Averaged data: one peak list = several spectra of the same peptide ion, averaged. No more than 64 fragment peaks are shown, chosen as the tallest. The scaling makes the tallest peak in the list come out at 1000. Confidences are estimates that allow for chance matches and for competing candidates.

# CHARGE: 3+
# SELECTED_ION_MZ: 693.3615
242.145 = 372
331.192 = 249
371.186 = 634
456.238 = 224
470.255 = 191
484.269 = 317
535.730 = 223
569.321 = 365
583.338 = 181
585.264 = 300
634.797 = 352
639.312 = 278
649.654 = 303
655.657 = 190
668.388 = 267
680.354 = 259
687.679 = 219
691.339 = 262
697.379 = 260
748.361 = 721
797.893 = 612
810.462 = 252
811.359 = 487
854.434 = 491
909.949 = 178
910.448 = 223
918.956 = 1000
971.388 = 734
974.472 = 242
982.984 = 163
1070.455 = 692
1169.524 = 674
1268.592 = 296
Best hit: LQELVNLVVVC[Carbamidomethyl]GDHGNPSK (0.99)
Theoretical neutral mass: 2077.0626 Da
Bonds covered: 13 of 18
Source protein: Sucrose synthase 2 (SUS1, P49036)
Position in protein: 603-621
Organism: Zea mays
Order not fixed by the main ion series: G12-D13, H14-N16, P17-K19
Matched peaks:
918.956  y17²⁺
971.388  y9
748.361  y14²⁺
1070.455  y10
1169.524  y11
371.186  b3
797.893  y15²⁺
854.434  y16²⁺
811.359  y8
242.145  b2
634.797  y12²⁺
484.269  b4
585.264  y11²⁺
1268.592  y12
639.312  y6
691.339  y13²⁺
697.379  b6
680.354  b6-NH3
810.462  b7
331.192  y3
974.472  y18-NH3²⁺
456.238  internal ELVN
910.448  y17-NH3²⁺
535.730  y10²⁺
687.679  precursor-NH3³⁺
470.255  internal QELV
655.657  y18³⁺
583.338  b5
909.949  y17-H2O²⁺
982.984  y18²⁺

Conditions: Species: Zea mays. Fragmentation | CID.